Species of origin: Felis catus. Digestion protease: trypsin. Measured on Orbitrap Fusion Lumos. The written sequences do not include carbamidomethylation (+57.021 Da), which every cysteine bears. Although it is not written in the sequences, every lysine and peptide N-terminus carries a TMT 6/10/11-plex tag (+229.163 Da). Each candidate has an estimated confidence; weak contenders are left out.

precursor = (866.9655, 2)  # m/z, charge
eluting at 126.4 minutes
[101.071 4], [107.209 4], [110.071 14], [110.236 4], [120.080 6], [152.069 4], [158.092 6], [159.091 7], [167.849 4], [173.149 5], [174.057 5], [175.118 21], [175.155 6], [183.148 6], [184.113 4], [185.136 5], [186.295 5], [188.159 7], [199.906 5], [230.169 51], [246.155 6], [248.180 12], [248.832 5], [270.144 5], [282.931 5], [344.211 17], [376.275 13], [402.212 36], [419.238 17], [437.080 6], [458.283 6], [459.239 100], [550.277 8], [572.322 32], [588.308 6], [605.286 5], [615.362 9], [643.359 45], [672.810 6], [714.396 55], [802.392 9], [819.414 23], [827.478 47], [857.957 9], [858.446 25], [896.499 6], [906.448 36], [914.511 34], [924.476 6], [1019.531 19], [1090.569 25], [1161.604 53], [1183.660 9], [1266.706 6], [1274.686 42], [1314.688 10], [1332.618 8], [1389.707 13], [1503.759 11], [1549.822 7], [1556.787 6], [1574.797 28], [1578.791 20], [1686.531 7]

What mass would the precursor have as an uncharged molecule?
1731.916 Da. Working: subtract the proton mass 1.00728 from the m/z, then multiply by 2.

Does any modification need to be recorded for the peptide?
No modification to report.

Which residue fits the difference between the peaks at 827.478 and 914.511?
The spacing of 87.033 matches serine (S), whose residue mass is 87.032.

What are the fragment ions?
175.118: y1 +R | 419.238: y3 +PF | 550.277: y4 +M | 819.414: y7 +PTA | 906.448: y8 +S | 1019.531: y9 +I | 1090.569: y10 +A | 1161.604: y11 +A | 1274.686: y12 +I | 1389.707: y13 +D | 344.211: b1 +N | 459.239: b2 +D | 572.322: b3 +I | 643.359: b4 +A | 714.396: b5 +A | 827.478: b6 +I | 914.511: b7 +S | 1314.688: b11 | 158.092: y1-NH3 | 402.212: y3-NH3 | 802.392: y7-NH3 | 896.499: b7-H2O | 615.362: a4 | 857.957: precursor-H2O 2+ | 858.446: precursor-NH3 2+ | 270.144: internal-PTA | 120.080: F immonium | 230.169: tag ion

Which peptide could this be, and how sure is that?
NDIAAISPTAMPFR (99%)

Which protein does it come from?
Fatty acid synthase (FASN, A0ABI7YDG3), residues 608 to 621.